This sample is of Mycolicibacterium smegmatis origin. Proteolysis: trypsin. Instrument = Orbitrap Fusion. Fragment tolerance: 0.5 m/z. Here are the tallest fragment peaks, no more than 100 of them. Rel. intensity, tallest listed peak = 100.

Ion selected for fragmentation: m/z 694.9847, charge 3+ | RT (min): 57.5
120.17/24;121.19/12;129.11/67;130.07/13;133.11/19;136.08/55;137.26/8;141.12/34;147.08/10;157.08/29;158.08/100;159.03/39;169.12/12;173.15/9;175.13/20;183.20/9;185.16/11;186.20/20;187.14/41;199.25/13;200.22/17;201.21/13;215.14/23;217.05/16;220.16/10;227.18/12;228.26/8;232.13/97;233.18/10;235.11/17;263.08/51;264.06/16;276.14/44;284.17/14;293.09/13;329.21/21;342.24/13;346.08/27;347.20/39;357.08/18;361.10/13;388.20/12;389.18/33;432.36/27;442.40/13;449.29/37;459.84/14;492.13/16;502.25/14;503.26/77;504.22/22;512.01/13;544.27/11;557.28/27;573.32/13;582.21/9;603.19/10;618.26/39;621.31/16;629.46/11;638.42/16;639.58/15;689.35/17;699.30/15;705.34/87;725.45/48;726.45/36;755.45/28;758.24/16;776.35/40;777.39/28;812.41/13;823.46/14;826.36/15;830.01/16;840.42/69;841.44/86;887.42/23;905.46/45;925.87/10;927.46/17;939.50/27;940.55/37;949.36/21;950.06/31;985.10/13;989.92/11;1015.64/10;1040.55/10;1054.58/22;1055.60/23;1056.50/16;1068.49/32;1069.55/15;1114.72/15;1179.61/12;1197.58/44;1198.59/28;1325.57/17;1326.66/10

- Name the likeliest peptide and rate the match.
  NAC[Carbamidomethyl]DLLAKEYEASDGVDGR, 0.99

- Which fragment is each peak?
  158.08 is a2 | 232.13 is y2 | 705.34 is y7 | 503.26 is y5 | 136.08 is Imm-Y | 905.46 is y9 | 1197.58 is y11 | 776.35 is y8 | 347.20 is y3 | 618.26 is y6 | 1068.49 is y10 | 1198.59 is y11 iso1 | 755.45 is y14 2+ | 346.08 is b3 | 215.14 is y2-NH3 | 504.22 is y5 iso1 | 329.21 is y3-H2O | 949.36 is y17 2+ | 175.13 is y1 | 186.20 is b2 | 1325.57 is y12 | 699.30 is y13 2+ | 1069.55 is y10 iso1 | 985.10 is y18 2+ | 169.12 is b2-NH3 | 1326.66 is y12 iso1